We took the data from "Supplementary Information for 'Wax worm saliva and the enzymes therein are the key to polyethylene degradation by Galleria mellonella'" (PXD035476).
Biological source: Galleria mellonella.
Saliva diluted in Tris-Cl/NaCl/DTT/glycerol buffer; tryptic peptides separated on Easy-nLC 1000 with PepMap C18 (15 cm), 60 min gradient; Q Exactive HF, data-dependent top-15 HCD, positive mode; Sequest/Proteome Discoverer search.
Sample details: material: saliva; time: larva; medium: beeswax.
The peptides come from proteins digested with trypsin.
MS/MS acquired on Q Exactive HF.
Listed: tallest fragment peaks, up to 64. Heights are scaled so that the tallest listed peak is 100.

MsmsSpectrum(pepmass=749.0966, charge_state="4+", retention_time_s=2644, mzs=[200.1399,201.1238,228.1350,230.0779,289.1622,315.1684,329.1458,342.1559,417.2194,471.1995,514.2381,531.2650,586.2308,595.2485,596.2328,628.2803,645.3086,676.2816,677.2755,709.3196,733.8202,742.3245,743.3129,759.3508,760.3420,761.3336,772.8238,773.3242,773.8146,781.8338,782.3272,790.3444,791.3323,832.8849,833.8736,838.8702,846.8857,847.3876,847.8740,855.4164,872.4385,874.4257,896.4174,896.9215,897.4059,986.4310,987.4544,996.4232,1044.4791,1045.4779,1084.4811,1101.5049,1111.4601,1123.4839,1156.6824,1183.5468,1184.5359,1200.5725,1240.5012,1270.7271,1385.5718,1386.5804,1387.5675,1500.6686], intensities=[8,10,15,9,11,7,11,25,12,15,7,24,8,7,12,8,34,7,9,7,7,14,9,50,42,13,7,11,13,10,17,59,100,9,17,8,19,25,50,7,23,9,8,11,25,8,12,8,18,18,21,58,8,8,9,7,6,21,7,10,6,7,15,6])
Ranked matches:
#1 GHFEN[+0.9840]GETIHN[+0.9840]DLDIVVGGDLNNNQNR [high, 95%]
Calculated monoisotopic mass: 2992.3547 Da | Mass error: +0.9 ppm | Bond coverage: 19 of 26 | Order not shown by the fragments: G1-F3, G6-I9, N11-D12, N26-R27
Fragment assignments: 289.1622 is y2, 417.2194 is y3, 531.2650 is y4, 645.3086 is y5, 759.3508 is y6, 872.4385 is y7, 987.4544 is y8, 1044.4791 is y9, 1101.5049 is y10, 1200.5725 is y11, 342.1559 is b3, 471.1995 is b4, 586.2308 is b5, 986.4310 is b9, 1123.4839 is b10, 677.2755 is b12++, 733.8202 is b13++, 791.3323 is b14++, 847.8740 is b15++, 897.4059 is b16++, 514.2381 is y4-NH3, 628.2803 is y5-NH3, 742.3245 is y6-NH3, 855.4164 is y7-NH3, 1084.4811 is y10-NH3, 1183.5468 is y11-NH3, 782.3272 is b14-H2O++, 838.8702 is b15-H2O++, 200.1399 is int LN-CO, 228.1350 is int LN, 230.0779 is int GGD, 329.1458 is int VGGD, 1045.4779 is y9 isotope